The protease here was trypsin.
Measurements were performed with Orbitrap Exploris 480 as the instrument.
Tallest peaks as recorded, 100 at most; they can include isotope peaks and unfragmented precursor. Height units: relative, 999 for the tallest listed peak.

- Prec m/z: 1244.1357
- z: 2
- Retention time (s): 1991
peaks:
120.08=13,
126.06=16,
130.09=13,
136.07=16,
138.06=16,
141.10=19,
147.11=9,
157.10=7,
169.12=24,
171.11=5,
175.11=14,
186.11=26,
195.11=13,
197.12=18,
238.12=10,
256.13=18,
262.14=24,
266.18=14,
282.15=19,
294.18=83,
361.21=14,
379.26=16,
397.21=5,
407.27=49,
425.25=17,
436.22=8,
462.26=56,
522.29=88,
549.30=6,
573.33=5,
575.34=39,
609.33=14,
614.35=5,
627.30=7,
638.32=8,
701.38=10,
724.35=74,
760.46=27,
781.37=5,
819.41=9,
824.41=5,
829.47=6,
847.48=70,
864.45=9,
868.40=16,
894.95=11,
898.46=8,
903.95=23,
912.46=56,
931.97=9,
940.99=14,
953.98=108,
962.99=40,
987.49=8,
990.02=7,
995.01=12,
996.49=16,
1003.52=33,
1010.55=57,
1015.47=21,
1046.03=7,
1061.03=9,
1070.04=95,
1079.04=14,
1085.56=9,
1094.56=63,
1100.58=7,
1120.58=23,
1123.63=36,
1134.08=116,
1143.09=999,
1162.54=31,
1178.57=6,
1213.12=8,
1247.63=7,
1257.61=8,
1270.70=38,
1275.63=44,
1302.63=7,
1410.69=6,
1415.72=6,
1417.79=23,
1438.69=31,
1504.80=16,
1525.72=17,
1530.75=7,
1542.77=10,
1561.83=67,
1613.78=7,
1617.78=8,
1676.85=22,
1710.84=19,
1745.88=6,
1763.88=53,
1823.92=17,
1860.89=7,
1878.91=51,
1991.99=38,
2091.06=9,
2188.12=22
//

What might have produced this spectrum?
{"TTPPVLDSDGSFFLYSK(cam)LTVDK": "90%"}

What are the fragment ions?
147.11 y1; 262.14 y2; 361.21 y3; 462.26 y4; 575.34 y5; 760.46 y6; 1010.55 y8; 1123.63 y9; 1270.70 y10; 1504.80 y12; 1561.83 y13; 1676.85 y14; 1763.88 y15; 1878.91 y16; 1991.99 y17; 2091.06 y18; 1046.03 y18++; 2188.12 y19; 1094.56 y19++; 1143.09 y20++; 397.21 b4; 130.09 y1-NH3; 829.47 y7-H2O; 1745.88 y15-H2O; 1860.89 y16-H2O; 987.49 y17-H2O++; 1085.56 y19-H2O++; 1134.08 y20-H2O++; 282.15 b3-H2O; 175.11 a2; 195.11 int(PP); 294.18 int(PPV); 407.27 int(PPVL); 522.29 int(PPVLD); 549.30 int(LYSK(cam)); 609.33 int(PPVLDS); 627.30 int(PVLDSD); 120.08 imm F; 136.07 imm Y

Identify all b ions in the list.
b4.